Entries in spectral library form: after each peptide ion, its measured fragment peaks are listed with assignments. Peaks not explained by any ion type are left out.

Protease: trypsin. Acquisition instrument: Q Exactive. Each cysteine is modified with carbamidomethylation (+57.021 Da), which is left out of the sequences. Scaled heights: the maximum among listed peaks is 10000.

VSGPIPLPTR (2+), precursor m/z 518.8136
127.09:1053 [internal-GP-CO]
155.08:1951 [internal-GP]
158.09:177 [y1-NH3+]
159.11:492 [a2+]
169.10:245 [b2-H2O+]
175.12:956 [y1+]
181.10:496 [internal-PT-H2O]
183.15:2537 [internal-PI-CO]
187.11:230 [b2+]
199.11:264 [internal-PT]
211.15:511 [internal-PI]
226.12:398 [b3-H2O+]
242.11:770 [internal-SGP]
355.20:258 [internal-SGPI]
356.19:1326 [y3-NH3+]
373.22:1333 [y3+]
486.31:153 [y4+]
566.33:304 [y5-NH3+]
583.36:10000 [y5+]
696.45:443 [y6+]
793.50:437 [y7+]
850.52:1274 [y8+]
919.54:165 [y9-H2O+]
937.55:1633 [y9+]
Est. probability: 0.99

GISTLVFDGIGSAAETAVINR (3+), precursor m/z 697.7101
102.06:3551 [imm E]
120.08:3863 [imm F]
143.12:10000 [a2+]
171.11:4318 [b2+]
175.12:2936 [y1+]
272.14:2251 [y2-NH3+]
289.16:2319 [y2+]
320.12:2653 [internal-FDG]
341.18:3044 [b4-H2O+]
402.25:5022 [y3+]
501.31:6966 [y4+]
572.35:7975 [y5+]
673.40:9209 [y6+]
802.44:7589 [y7+]
873.48:8312 [y8+]
944.51:2841 [y9+]
1031.55:1886 [y10+]
1070.56:2813 [y11-H2O+]
1088.57:7688 [y11+]
Est. probability: 0.99

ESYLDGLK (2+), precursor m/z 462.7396
102.06:892 [a1+]
129.10:1996 [y1-H2O+]
130.09:1815 [y1-NH3+]
136.08:10000 [imm Y]
143.12:499 [internal-GL-CO]
147.11:3135 [y1+]
171.11:138 [internal-GL]
173.06:128 [internal-DG]
189.09:570 [a2+]
199.07:663 [b2-H2O+]
201.12:106 [internal-LD-CO]
217.08:251 [b2+]
223.11:1372 [internal-SY-CO]
229.12:357 [internal-LD]
242.19:141 [y2-H2O+]
249.16:825 [internal-YL-CO]
251.10:206 [internal-SY]
260.20:612 [y2+]
277.16:184 [internal-YL]
286.14:1664 [internal-LDG]
317.22:3496 [y3+]
392.18:107 [internal-YLD]
414.24:330 [y4-H2O+]
432.25:3171 [y4+]
449.21:204 [internal-YLDG]
527.32:253 [y5-H2O+]
545.33:2969 [y5+]
708.39:749 [y6+]
795.43:170 [y7+]
Est. probability: 0.99